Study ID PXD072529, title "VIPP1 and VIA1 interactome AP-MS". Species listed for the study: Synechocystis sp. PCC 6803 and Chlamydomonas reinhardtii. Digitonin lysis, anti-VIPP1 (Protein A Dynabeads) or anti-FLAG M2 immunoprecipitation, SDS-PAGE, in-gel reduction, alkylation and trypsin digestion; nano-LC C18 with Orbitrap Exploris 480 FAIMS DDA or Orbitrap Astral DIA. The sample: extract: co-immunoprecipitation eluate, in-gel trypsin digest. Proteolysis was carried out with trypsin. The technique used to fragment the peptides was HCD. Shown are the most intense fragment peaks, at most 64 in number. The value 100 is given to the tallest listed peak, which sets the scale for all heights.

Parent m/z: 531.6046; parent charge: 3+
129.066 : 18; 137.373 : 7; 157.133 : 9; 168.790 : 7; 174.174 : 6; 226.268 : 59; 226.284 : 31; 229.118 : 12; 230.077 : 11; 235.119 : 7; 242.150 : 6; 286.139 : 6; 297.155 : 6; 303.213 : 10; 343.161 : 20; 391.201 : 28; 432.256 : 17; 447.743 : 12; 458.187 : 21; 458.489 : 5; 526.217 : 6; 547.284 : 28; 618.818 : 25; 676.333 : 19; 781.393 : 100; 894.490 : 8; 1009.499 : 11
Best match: GALDGGLDIPHN[+0.9840]EKR (confidence 99%)
Modifications: deamidation on N12
Molecular formula: C67H109N21O24
Calculated monoisotopic mass: 1591.7954 Da
Mass error: -2.2 ppm
Share of listed intensity explained: 67%
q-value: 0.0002
Order not fixed by the main ion series: G1-A2, G5-L7, P10-H11, K14-R15
Fragment annotation: {"781.393": "y6", "391.201": "y6^2", "547.284": "y4", "618.818": "y11^2", "343.161": "internal-LDGG", "676.333": "y12^2", "129.066": "b2", "432.256": "y3", "447.743": "y7^2", "229.118": "internal-LD", "230.077": "internal-DGG", "1009.499": "y8", "303.213": "y2", "235.119": "internal-PH", "286.139": "internal-LDG", "242.150": "b3"}